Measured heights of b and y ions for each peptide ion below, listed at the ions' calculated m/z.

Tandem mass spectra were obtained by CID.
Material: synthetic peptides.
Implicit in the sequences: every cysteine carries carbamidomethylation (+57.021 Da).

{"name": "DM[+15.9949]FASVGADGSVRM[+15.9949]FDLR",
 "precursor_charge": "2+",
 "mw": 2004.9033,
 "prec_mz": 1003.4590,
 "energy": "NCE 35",
 "mass_to_charge": [1718.715,1603.688,1096.557,1054.415,967.383,945.945,910.361,872.428,853.435,802.348,798.894,795.334,728.813,697.334,670.325,667.276,568.207,550.298,548.782,481.175,288.203],
 "height": [76,5,87,3,11,100,21,13,3,3,5,11,3,3,3,8,5,5,29,5,45],
 "label": ["b16","b15","y9","b11","b10","y17²⁺","b9","y16²⁺","y6","b15²⁺","y15²⁺","b8","b14²⁺","y5","y12²⁺","b6","b5","y4","y9²⁺","b4","y2"]}

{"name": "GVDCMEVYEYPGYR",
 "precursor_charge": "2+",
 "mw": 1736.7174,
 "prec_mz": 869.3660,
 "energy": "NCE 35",
 "mass_to_charge": [1563.613,1400.550,1343.528,1306.577,1246.475,1175.537,1083.412,1046.494,954.370,947.426,840.855,791.306,784.362,733.808,692.238,655.320,563.195,492.257,432.155,395.204],
 "height": [5,1,3,6,68,22,44,28,24,90,1,56,39,6,13,75,6,100,2,2],
 "label": ["b13","b12","b11","y10","b10","y9","b9","y8","b8","y7","y13²⁺","b7","y6","y11²⁺","b6","y5","b5","y4","b4","y3"]}

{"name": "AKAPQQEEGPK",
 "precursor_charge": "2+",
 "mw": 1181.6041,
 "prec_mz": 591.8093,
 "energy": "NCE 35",
 "mass_to_charge": [983.479,939.453,912.442,882.432,815.389,753.389,687.331,624.346,559.272,556.291,518.757,496.288,492.243,456.725,441.719,430.230,408.198,301.187,271.176,200.139],
 "height": [87,3,100,9,2,9,5,2,8,16,1,5,41,11,1,6,3,9,15,23],
 "label": ["y9","b9","y8","b8","y7","b7","y6","b6","y5","y10²⁺","b10²⁺","b5","y9²⁺","y8²⁺","b8²⁺","y4","y7²⁺","y3","b3","b2"]}

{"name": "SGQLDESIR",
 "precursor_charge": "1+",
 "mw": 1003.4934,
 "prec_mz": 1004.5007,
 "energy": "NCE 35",
 "mass_to_charge": [917.469,860.447,830.389,732.389,717.305,630.273,619.305,504.278,501.230,386.203,375.235],
 "height": [3,4,2,4,5,4,7,100,3,2,19],
 "label": ["y8","y7","b8","y6","b7","b6","y5","y4","b5","b4","y3"]}

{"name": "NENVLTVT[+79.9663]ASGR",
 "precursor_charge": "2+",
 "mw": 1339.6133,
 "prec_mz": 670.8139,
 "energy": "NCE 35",
 "mass_to_charge": [1166.509,1109.487,1097.535,1022.455,983.492,951.418,884.424,771.340,770.404,613.792,571.224,570.288,549.271,492.250,457.204,442.716,390.210,386.173,358.136,319.172,244.093,232.140],
 "height": [3,4,31,10,17,2,100,77,15,29,68,38,70,6,69,5,11,5,25,20,65,7],
 "label": ["b11","b10","y10","b9","y9","b8","y8","y7","b7","y11²⁺","y5","b5","y10²⁺","y9²⁺","b4","y8²⁺","y4","y7²⁺","b3","y3","b2","y2"]}

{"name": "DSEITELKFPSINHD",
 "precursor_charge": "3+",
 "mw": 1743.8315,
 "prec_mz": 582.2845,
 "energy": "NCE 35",
 "mass_to_charge": [1063.531,916.462,829.384,815.410,806.404,788.367,771.894,707.372,682.315,675.283,650.830,600.306,546.241,535.785,532.269,498.231,479.243,458.735,445.193,415.196,385.147,341.661,332.109,271.104,249.619,203.066],
 "height": [12,31,23,5,2,11,51,72,74,6,100,23,18,38,41,4,39,10,17,18,2,67,16,3,1,11],
 "label": ["b9","b8","y7","y14²⁺","b14²⁺","b7","y13²⁺","y12²⁺","y6","b6","y11²⁺","y10²⁺","b5","y9²⁺","b9²⁺","y4","y8²⁺","b8²⁺","b4","y7²⁺","y3","y6²⁺","b3","y2","y4²⁺","b2"]}

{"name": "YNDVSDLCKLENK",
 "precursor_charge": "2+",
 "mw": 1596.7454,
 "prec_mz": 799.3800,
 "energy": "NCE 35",
 "mass_to_charge": [1451.647,1434.689,1337.604,1320.646,1208.562,1205.620,1106.551,1095.478,1019.519,967.383,904.492,807.352,791.408,726.327,717.848,694.268,669.306,660.827,631.377,604.784,603.313,579.241,553.779,503.282,492.209,452.750,393.140,390.198,278.114,261.156],
 "height": [8,4,47,15,21,21,100,6,23,6,44,4,44,4,22,12,3,46,19,3,34,3,7,20,7,4,44,9,11,16],
 "label": ["b12","y12","b11","y11","b10","y10","y9","b9","y8","b8","y7","b7","y6","b12²⁺","y12²⁺","b6","b11²⁺","y11²⁺","y5","b10²⁺","y10²⁺","b5","y9²⁺","y4","b4","y7²⁺","b3","y3","b2","y2"]}

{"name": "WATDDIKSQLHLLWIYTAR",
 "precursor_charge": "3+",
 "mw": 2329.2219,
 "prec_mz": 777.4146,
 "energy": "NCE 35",
 "mass_to_charge": [1500.832,1408.722,1295.638,1285.742,1172.657,1158.579,1078.562,1072.579,1045.495,1043.044,1037.060,1035.599,992.520,986.536,929.023,922.515,917.436,910.988,871.509,854.446,830.404,814.967,809.430,761.407,750.920,707.404,704.865,702.309,648.323,643.374,623.351,589.225,586.832,579.793,518.303,510.267,474.198,459.222,359.171,347.204,312.179,258.124,246.156],
 "height": [1,2,2,1,9,9,5,24,6,16,75,51,6,28,29,85,4,8,36,24,5,25,100,55,21,12,27,9,35,9,46,9,14,4,5,36,5,2,8,5,2,11,2],
 "label": ["y12","b12","b11","y10","y9","b10","b18²⁺","y18²⁺","b9","b17²⁺","y17²⁺","y8","b16²⁺","y16²⁺","y15²⁺","y7","b8","b15²⁺","y14²⁺","b14²⁺","b7","y13²⁺","y6","b13²⁺","y12²⁺","y11²⁺","b12²⁺","b6","b11²⁺","y10²⁺","y5","b5","y9²⁺","b10²⁺","y8²⁺","y4","b4","b8²⁺","b3","y3","y5²⁺","b2","y2"]}

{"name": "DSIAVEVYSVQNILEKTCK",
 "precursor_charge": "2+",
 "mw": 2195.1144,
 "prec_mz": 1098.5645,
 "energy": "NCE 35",
 "mass_to_charge": [1889.985,1880.979,1809.942,1710.873,1660.843,1581.830,1531.800,1482.762,1418.716,1319.699,1305.632,1232.667,1191.589,1133.598,1063.531,1041.051,1005.540,997.535,964.462,940.993,905.474,891.497,877.430,855.940,791.419,778.413,741.885,714.367,665.329,660.353,616.837,615.298,567.303,536.286,486.256,408.191,387.187,316.150,307.143],
 "height": [4,2,8,34,3,33,2,100,15,98,4,34,4,37,2,46,38,11,4,33,21,11,11,23,14,36,7,12,21,3,7,16,2,26,9,21,11,2,1],
 "label": ["b17","y16","y15","y14","b15","y13","b14","y12","b13","y11","b12","y10","b11","y9","b10","y18²⁺","y8","y17²⁺","b9","y16²⁺","y15²⁺","y7","b8","y14²⁺","y13²⁺","y6","y12²⁺","b7","y5","y11²⁺","y10²⁺","b6","y9²⁺","y4","b5","y3","b4","b3","y2"]}

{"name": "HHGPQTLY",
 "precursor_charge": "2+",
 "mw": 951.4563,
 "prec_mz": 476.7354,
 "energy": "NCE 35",
 "mass_to_charge": [771.390,678.346,658.306,621.324,557.258,396.213,386.198,329.656,295.165,275.125,215.103,182.081],
 "height": [15,3,11,1,8,3,100,17,7,6,3,8],
 "label": ["b7","y6","b6","y5","b5","y3","b7²⁺","b6²⁺","y2","b2","b4²⁺","y1"]}

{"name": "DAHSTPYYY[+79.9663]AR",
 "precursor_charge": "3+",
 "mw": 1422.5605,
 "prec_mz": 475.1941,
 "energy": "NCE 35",
 "mass_to_charge": [815.312,772.326,652.249,625.232,619.255,609.263,589.713,550.726,512.210,489.186,468.198,456.686,411.162,408.160,386.667,326.628,324.130,305.135,246.156,245.096,187.071,175.119],
 "height": [9,33,100,6,5,13,12,1,10,79,41,67,11,6,58,77,1,10,17,4,1,4],
 "label": ["y5","b7","y4","b10²⁺","y9²⁺","b6","b9²⁺","y8²⁺","b5","y3","b8²⁺","y6²⁺","b4","y5²⁺","b7²⁺","y4²⁺","b3","b6²⁺","y2","y3²⁺","b2","y1"]}

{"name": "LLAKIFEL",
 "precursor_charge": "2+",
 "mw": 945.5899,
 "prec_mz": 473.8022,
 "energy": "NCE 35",
 "mass_to_charge": [833.513,815.503,720.429,686.460,649.392,539.392,521.297,426.307,417.260,408.213,343.734,325.200,298.213,261.145,227.175],
 "height": [4,51,100,13,5,5,3,4,9,75,2,2,3,6,36],
 "label": ["y7","b7","y6","b6","y5","b5","y4","b4","y7²⁺","y3","b6²⁺","y5²⁺","b3","y2","b2"]}

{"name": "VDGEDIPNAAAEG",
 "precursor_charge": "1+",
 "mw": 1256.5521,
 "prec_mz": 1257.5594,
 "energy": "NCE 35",
 "mass_to_charge": [1182.527,1053.485,1043.464,982.448,911.411,857.400,840.373,742.373,629.289,418.193],
 "height": [61,28,4,30,17,1,3,8,100,1],
 "label": ["b12","b11","y11","b10","b9","y9","b8","y8","y7","y5"]}

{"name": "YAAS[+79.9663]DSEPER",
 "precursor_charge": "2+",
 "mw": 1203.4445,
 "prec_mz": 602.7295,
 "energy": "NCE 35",
 "mass_to_charge": [1041.388,1030.340,970.351,901.298,899.314,804.245,732.316,675.202,617.289,588.170,530.257,521.198,485.679,473.143,450.161,401.214,306.145,304.162,235.108,175.119],
 "height": [5,5,28,1,18,15,14,2,28,17,20,6,13,2,7,100,10,4,33,5],
 "label": ["y9","b9","y8","b8","y7","b7","y6","b6","y5","b5","y4","y9²⁺","y8²⁺","b4","y7²⁺","y3","b3","y2","b2","y1"]}